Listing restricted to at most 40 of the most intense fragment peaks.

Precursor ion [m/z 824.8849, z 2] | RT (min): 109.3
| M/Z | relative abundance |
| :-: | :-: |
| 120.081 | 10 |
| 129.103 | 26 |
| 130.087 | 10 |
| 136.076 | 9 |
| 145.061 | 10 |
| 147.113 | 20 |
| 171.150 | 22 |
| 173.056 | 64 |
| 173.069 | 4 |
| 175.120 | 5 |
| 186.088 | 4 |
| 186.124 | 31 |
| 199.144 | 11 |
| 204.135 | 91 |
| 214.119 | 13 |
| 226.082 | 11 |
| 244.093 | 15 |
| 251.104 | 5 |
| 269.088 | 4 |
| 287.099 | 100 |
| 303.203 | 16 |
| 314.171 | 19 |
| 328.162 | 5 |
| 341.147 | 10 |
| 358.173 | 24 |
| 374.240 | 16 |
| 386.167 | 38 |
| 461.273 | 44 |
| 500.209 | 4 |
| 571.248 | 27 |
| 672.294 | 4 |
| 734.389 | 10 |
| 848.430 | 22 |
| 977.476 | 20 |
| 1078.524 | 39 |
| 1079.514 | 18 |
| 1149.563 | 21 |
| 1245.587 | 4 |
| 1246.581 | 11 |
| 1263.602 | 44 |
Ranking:
  [+43.0058]-ENVNATENC[+57.0215]ISAVGK (confidence 0.99)
Share of listed intensity explained: 87%; Backbone bonds with an ion: 13 of 14; Source protein: Importin-5 (IPO5, O00410); Location: 964-978
Annotation: 129.103 [y(1)-H2O] | 130.087 [y(1)-NH3] | 145.061 [a(1)] | 147.113 [y(1)] | 173.056 [b(1)] | 186.088 [int(NA)] | 186.124 [y(2)-H2O] | 204.135 [y(2)] | 214.119 [int(NV)] | 226.082 [int(EN-H2O)] | 244.093 [int(EN)] | 269.088 [b(2)-H2O] | 287.099 [b(2)] | 303.203 [y(3)] | 328.162 [int(NVN)] | 358.173 [a(3)] | 374.240 [y(4)] | 386.167 [b(3)] | 461.273 [y(5)] | 500.209 [b(4)] | 571.248 [b(5)] | 672.294 [b(6)] | 734.389 [y(7)] | 848.430 [y(8)] | 977.476 [y(9)] | 1078.524 [y(10)] | 1149.563 [y(11)] | 1245.587 [y(12)-H2O] | 1246.581 [y(12)-NH3] | 1263.602 [y(12)]

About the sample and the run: Species sampled: Homo sapiens. Sample details: strain: HEK293T; material: cells; method: Q Exactive, data-dependent MS/MS. Proteins were cut into peptides with trypsin. Fragment ions were generated by HCD.